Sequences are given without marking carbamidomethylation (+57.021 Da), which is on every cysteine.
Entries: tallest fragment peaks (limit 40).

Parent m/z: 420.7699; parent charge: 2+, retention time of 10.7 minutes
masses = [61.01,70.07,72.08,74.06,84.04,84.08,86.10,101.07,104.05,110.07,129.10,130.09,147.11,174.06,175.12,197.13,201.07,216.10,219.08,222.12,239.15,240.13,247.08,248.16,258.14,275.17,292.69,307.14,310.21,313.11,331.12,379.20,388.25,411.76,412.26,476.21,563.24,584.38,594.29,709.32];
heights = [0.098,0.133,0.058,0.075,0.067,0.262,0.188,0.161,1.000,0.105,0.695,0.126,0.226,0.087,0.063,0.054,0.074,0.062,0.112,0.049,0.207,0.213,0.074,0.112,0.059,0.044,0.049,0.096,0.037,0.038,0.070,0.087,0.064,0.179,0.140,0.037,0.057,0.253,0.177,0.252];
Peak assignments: y1 +K at 147.11, y2 +Q at 275.17, y3 +L at 388.25, y5 +PV at 584.38, y5++ at 292.69, y1-H2O at 129.10, y1-NH3 at 130.09, y2-NH3 at 258.14, b2-H2O at 239.15, b2-NH3 at 240.13, a1 at 101.07, precursor-H2O++ at 411.76, precursor-NH3++ at 412.26, internal PVL at 310.21, immonium P at 70.07, immonium V at 72.08, immonium Q-NH3 at 84.04, immonium K-NH3 at 84.08, immonium L/I at 86.10
First choice: QKPVLQK
Match confidence: 0.99
PTMs: none | Calculated monoisotopic mass: 839.5229 Da | Matched intensity: 53% | Protein match: 2-oxoglutarate dehydrogenase complex component E1 (Ogdh, Q60597) | Residues: 533-539 | Precursor neutral mass: 839.525 Da | Residues whose order the peaks leave open: Q1-K2, P3-V4

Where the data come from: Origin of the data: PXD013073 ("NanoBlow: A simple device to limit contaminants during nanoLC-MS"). The biological material was derived from Mus musculus. Sample conditions: material: brain tryptic digest; dose: 500 ng peptide injected. Protein cleavage by trypsin. Instrument: Q Exactive; fragmentation: HCD.